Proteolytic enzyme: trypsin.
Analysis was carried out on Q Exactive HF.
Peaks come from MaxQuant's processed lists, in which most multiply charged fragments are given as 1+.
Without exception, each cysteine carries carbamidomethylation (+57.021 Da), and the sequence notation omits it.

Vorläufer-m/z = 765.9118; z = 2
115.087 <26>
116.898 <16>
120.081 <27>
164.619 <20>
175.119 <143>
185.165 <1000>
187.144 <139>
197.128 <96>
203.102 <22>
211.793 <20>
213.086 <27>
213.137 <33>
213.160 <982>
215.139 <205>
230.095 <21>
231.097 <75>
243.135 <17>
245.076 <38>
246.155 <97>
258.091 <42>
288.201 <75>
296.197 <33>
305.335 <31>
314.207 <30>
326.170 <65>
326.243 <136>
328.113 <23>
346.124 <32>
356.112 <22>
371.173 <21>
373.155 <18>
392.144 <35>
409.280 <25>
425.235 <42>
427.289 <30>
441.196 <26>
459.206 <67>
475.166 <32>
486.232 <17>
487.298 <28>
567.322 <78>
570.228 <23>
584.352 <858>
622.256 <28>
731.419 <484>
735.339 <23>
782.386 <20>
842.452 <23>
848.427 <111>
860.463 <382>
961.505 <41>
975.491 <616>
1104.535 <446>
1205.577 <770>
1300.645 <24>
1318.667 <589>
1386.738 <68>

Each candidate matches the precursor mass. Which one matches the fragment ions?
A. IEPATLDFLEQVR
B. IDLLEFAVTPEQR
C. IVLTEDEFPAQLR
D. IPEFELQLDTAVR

Choose C, IVLTEDEFPAQLR. Matched b and y ion counts: 2 for A, 1 for B, 13 for C and 1 for D.

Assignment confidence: 0.99
Peak assignments: {"120.081": "Imm-F", "175.119": "y1+", "185.165": "a2+", "187.144": "internal LT-CO", "197.128": "internal LT-H2O", "203.102": "internal TE-CO", "213.086": "internal TE-H2O", "213.160": "b2+", "215.139": "internal LT", "231.097": "internal TE", "245.076": "internal ED", "288.201": "y2+", "296.197": "internal VLT-H2O", "314.207": "internal VLT", "326.243": "b3+", "328.113": "internal TED-H2O", "346.124": "internal TED", "392.144": "internal DEF", "409.280": "b4-H2O+", "427.289": "b4+", "459.206": "internal LTED", "475.166": "internal TEDE", "487.298": "y4+", "567.322": "y5-NH3+", "584.352": "y5+", "731.419": "y6+", "782.386": "b7-H2O+", "842.452": "y7-H2O+", "860.463": "y7+", "975.491": "y8+", "1104.535": "y9+", "1205.577": "y10+", "1300.645": "y11-H2O+", "1318.667": "y11+"}